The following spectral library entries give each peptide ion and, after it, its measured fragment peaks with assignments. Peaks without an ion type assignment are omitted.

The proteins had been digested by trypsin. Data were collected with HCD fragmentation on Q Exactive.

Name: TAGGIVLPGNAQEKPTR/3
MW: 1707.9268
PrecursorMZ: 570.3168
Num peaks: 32
145.097 38 a2
173.092 21 b2
175.119 4 y1
185.165 9 int IV-CO
212.102 3 b3-H2O
213.160 7 int IV
228.134 13 int GGI
230.113 4 b3
269.124 6 b4-H2O
270.181 3 int GIV
287.135 14 b4
299.171 3 int AGGI
327.202 15 int KPT
372.224 11 a5
373.220 10 y3
382.208 7 b5-H2O
400.218 7 b5
481.276 3 b6-H2O
499.287 3 b6
500.763 4 y9 2+
501.318 6 y4
540.776 6 y10-NH3 2+
549.288 100 y10 2+
605.829 23 y11 2+
630.356 4 y5
655.362 10 y12 2+
758.410 4 y6
768.926 8 y15 2+
829.452 4 y7
1000.513 6 y9
1097.568 46 y10
1210.656 5 y11
Est. probability: 99%

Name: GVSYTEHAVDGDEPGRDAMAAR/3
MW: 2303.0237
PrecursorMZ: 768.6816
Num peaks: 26
175.119 19 y1
226.118 8 b3-H2O
244.129 21 b3
472.740 52 y9 2+
519.271 15 y5
528.256 8 y10-H2O 2+
537.260 100 y10 2+
623.284 76 y12 2+
687.641 15 y19 3+
716.651 59 y20 3+
730.331 30 y14 2+
746.348 11 a7
762.677 19 precursor-H2O 3+
765.852 68 y15 2+
774.342 15 b7
834.380 82 y16 2+
845.379 17 b8
898.901 44 y17 2+
927.441 7 y9-NH3
944.453 14 b9
949.426 58 y18 2+
1030.956 19 y19 2+
1059.477 17 b10
1074.471 36 y20 2+
1231.522 29 b12
1360.573 13 b13
Est. probability: 99%

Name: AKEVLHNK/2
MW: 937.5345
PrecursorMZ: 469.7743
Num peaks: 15
72.082 7 immonium V
84.045 6 immonium E-H2O
84.081 26 immonium K-NH3
86.097 6 immonium L/I
110.071 11 immonium H
129.102 100 y1-H2O
130.087 9 y1-NH3
147.113 27 y1
200.139 15 b2
261.156 9 y2
398.213 12 y3
461.263 7 precursor-NH3 2+
511.299 6 y4
610.371 7 y5
739.410 17 y6
Est. probability: 99%